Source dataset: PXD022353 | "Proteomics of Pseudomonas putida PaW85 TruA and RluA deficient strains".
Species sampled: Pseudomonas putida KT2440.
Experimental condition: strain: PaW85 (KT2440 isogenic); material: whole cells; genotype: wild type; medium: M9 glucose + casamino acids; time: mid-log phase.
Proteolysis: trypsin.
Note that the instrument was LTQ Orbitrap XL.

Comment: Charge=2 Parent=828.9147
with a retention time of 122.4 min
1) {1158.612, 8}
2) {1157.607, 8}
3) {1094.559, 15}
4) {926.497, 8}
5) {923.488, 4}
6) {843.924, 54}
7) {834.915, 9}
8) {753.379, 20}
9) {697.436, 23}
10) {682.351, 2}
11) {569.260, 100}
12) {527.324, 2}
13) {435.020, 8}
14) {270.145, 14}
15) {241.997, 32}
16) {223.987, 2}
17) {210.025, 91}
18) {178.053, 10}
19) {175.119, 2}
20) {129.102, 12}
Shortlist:
- LGSTGFGNGIAIPHC(cam)R - 0.90
Formula: C71H113N23O21S; Calculated mass: 1655.8202 Da; Precursor error: -3.2 ppm; Intensity explained: 34%; Backbone bonds with an ion: 6 of 15; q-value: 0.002; Observed mass: 1655.815 Da; Residues the ladder does not order: L1-F6, G7-N8, G9-I10, P13-C15
Peak identities:
1) {1158.612, 8} (n/a)
2) {1157.607, 8} (n/a)
3) {1094.559, 15} (y10)
4) {926.497, 8} (n/a)
5) {923.488, 4} (y8)
6) {843.924, 54} (n/a)
7) {834.915, 9} (n/a)
8) {753.379, 20} (y6)
9) {697.436, 23} (n/a)
10) {682.351, 2} (y5)
11) {569.260, 100} (y4)
12) {527.324, 2} (n/a)
13) {435.020, 8} (n/a)
14) {270.145, 14} (n/a)
15) {241.997, 32} (n/a)
16) {223.987, 2} (n/a)
17) {210.025, 91} (n/a)
18) {178.053, 10} (n/a)
19) {175.119, 2} (y1)
20) {129.102, 12} (n/a)